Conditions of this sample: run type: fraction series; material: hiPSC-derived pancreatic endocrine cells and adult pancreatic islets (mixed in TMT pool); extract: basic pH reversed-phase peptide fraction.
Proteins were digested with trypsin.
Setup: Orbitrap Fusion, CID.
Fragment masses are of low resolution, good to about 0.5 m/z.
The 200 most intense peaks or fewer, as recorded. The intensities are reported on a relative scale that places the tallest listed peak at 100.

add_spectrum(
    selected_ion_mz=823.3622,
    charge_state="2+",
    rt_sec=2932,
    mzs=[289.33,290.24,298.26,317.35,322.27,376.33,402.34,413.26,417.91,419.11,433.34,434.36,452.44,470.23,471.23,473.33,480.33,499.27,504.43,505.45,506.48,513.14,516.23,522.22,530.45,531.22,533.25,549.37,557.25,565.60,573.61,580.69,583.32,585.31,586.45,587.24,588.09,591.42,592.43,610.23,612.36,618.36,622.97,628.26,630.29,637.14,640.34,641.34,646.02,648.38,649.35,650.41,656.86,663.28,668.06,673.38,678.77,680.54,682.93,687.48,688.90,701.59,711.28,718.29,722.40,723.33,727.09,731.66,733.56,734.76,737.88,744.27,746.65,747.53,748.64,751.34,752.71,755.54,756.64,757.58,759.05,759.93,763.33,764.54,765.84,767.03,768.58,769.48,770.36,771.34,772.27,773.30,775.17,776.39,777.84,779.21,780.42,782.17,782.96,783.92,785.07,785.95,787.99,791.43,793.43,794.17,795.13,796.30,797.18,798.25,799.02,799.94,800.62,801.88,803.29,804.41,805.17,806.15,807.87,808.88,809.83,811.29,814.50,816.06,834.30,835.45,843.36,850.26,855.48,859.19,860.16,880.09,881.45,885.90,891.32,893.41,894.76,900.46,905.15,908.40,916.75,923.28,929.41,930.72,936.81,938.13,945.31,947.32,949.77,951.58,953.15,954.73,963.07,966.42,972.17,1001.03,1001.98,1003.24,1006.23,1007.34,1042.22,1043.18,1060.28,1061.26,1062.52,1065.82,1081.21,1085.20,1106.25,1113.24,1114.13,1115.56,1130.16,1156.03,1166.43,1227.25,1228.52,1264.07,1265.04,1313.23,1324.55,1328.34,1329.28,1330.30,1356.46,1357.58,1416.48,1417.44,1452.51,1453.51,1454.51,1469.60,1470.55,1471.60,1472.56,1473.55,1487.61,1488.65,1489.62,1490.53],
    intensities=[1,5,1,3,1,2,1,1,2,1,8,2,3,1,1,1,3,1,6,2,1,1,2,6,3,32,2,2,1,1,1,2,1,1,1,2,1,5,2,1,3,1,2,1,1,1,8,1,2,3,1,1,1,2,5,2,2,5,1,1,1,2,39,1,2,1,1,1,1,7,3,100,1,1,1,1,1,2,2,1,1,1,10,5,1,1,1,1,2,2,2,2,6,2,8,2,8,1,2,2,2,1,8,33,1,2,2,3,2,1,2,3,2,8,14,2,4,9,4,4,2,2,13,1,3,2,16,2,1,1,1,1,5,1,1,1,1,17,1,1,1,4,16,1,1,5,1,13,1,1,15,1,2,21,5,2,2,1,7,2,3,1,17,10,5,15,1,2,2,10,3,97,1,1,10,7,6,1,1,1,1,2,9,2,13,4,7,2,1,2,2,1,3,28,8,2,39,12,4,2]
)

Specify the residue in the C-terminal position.
R, arginine.

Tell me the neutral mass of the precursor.
The neutral mass is 1644.710 Da, from (m/z − 1.00728) × 2.

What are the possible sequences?
[+229.1629]-SYC[+57.0215]YYFNEDR
Match confidence: 0.99

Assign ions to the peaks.
290.24 y2 | 480.33 b2 | 533.25 y4 | 612.36 a3 | 640.34 b3 | 641.34 b3 iso1 | 663.28 y5-NH3 | 803.29 b4 | 804.41 b4 iso1 | 814.50 prec-H2O 2+ | 843.36 y6 | 966.42 b5 | 1166.43 y8 | 1356.46 b8 | 1357.58 b8 iso1 | 1471.60 b9 | 1472.56 b9 iso1